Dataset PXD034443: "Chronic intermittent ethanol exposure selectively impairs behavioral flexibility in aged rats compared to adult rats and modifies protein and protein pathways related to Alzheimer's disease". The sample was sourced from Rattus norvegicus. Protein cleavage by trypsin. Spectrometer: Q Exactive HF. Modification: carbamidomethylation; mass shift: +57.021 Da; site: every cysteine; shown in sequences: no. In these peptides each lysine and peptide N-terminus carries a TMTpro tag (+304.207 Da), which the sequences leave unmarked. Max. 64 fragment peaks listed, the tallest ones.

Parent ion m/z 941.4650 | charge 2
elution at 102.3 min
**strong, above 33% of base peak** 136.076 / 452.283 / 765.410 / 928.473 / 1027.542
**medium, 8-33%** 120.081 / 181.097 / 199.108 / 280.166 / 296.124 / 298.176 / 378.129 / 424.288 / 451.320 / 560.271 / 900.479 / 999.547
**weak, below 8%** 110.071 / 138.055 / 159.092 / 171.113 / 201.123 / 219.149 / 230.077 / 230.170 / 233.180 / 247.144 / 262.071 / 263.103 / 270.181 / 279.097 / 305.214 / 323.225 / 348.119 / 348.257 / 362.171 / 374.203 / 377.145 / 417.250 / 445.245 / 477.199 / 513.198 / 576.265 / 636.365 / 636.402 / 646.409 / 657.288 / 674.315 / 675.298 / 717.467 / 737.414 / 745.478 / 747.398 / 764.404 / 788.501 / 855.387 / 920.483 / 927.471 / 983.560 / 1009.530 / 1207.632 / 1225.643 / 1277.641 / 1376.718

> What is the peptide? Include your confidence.
FPSEYVPTVFDNY (99%)

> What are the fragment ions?
imm F = 120.081 | imm Y = 136.076 | internal PT-CO = 171.113 | internal PT-H2O = 181.097 | internal PT = 199.108 | internal TV = 201.123 | internal VF-CO = 219.149 | internal DN = 230.077 | internal VF = 247.144 | internal FD = 263.103 | y2-NH3 = 279.097 | internal VPT-H2O = 280.166 | y2 = 296.124 | internal VPT = 298.176 | whole tag = 305.214 | internal VFD = 362.171 | internal FDN = 377.145 | a1 = 424.288 | internal PTVF = 445.245 | b1 = 452.283 | internal PSEY = 477.199 | internal PTVFD = 560.271 | internal PSEYV = 576.265 | b3 = 636.365 | y5 = 657.288 | internal PTVFDN = 674.315 | a4 = 737.414 | b4-H2O = 747.398 | b4 = 765.410 | y7 = 855.387 | a5 = 900.479 | b5 = 928.473 | a6 = 999.547 | b6-H2O = 1009.530 | b6 = 1027.542 | b8-H2O = 1207.632 | b8 = 1225.643

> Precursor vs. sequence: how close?
theoretical_mz=941.4651; error=-0.1 ppm.